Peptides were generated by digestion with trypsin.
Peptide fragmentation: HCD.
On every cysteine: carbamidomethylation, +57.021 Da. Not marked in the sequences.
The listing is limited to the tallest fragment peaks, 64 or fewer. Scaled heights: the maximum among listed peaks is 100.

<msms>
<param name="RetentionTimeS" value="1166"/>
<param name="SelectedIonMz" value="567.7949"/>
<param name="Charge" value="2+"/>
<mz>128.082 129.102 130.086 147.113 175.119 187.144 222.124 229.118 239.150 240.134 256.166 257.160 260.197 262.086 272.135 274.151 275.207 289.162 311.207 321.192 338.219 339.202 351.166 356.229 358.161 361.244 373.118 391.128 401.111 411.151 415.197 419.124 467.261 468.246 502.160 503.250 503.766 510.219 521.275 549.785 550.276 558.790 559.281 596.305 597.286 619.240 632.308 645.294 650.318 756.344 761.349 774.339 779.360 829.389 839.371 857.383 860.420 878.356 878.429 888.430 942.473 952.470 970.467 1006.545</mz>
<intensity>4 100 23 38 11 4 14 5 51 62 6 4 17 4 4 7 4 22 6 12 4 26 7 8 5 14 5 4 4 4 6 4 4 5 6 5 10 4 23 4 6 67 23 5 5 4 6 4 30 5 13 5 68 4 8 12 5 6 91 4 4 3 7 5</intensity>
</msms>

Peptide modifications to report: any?
Modifications to report: none.

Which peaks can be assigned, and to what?
  147.113 y1
  260.197 y2
  361.244 y3
  521.275 y4
  650.318 y5
  779.360 y6
  878.429 y7
  503.766 y8^2
  257.160 b2
  356.229 b3
  774.339 b6
  129.102 y1-H2O
  130.086 y1-NH3
  632.308 y5-H2O
  761.349 y6-H2O
  860.420 y7-H2O
  239.150 b2-H2O
  240.134 b2-NH3
  338.219 b3-H2O
  339.202 b3-NH3
  467.261 b4-H2O
  468.246 b4-NH3
  596.305 b5-H2O
  597.286 b5-NH3
  857.383 b7-H2O
  970.467 b8-H2O
  558.790 p-H2O^2
  559.281 p-NH3^2
  229.118 int VE
  262.086 int CT
  358.161 int VEE
  373.118 int ECT-H2O
  391.128 int ECT
  401.111 int EEC-H2O
  419.124 int EEC

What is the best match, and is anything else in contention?
QKVEECTLK
Assignment confidence: 0.99

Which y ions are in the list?
y1, y2, y3, y4, y5, y6, y7 and y8.

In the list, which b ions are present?
b2, b3 and b6.

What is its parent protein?
Guanine nucleotide exchange factor VAV2 (VAV2, P52735), residues 309 to 317.

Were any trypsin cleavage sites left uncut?
missed=1; after K2.